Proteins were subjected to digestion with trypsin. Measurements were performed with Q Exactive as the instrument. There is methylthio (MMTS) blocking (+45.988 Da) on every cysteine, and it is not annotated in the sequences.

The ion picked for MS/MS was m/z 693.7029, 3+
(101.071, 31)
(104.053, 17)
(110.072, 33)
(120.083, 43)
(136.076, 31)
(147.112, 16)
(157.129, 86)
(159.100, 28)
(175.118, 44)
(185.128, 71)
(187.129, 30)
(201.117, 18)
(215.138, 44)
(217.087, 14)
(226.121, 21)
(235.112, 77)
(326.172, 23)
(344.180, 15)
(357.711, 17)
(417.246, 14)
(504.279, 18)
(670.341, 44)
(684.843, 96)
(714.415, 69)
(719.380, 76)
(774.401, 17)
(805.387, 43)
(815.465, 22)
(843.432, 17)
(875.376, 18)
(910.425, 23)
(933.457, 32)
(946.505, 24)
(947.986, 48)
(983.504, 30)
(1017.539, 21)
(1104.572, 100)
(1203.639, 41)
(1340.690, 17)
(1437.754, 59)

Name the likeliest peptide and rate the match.
IATDLQPHVSAMTPIEVTR
Estimated confidence: 0.99

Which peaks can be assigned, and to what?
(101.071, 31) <imm(Q)>
(104.053, 17) <imm(M)>
(110.072, 33) <imm(H)>
(120.083, 43) <n/a>
(136.076, 31) <n/a>
(147.112, 16) <n/a>
(157.129, 86) <n/a>
(159.100, 28) <n/a>
(175.118, 44) <y1>
(185.128, 71) <b2>
(187.129, 30) <n/a>
(201.117, 18) <n/a>
(215.138, 44) <n/a>
(217.087, 14) <n/a>
(226.121, 21) <internal QP>
(235.112, 77) <n/a>
(326.172, 23) <n/a>
(344.180, 15) <n/a>
(357.711, 17) <y6 2+>
(417.246, 14) <n/a>
(504.279, 18) <y4>
(670.341, 44) <n/a>
(684.843, 96) <n/a>
(714.415, 69) <y6>
(719.380, 76) <y13 2+>
(774.401, 17) <y14-H2O 2+>
(805.387, 43) <n/a>
(815.465, 22) <y7>
(843.432, 17) <n/a>
(875.376, 18) <n/a>
(910.425, 23) <n/a>
(933.457, 32) <n/a>
(946.505, 24) <y8>
(947.986, 48) <y17 2+>
(983.504, 30) <y18 2+>
(1017.539, 21) <y9>
(1104.572, 100) <y10>
(1203.639, 41) <y11>
(1340.690, 17) <y12>
(1437.754, 59) <y13>

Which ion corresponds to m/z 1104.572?
Ion: y10. m/z: 1104.572. Corresponds to the last 10 residues (SAMTPIEVTR), charge 1+.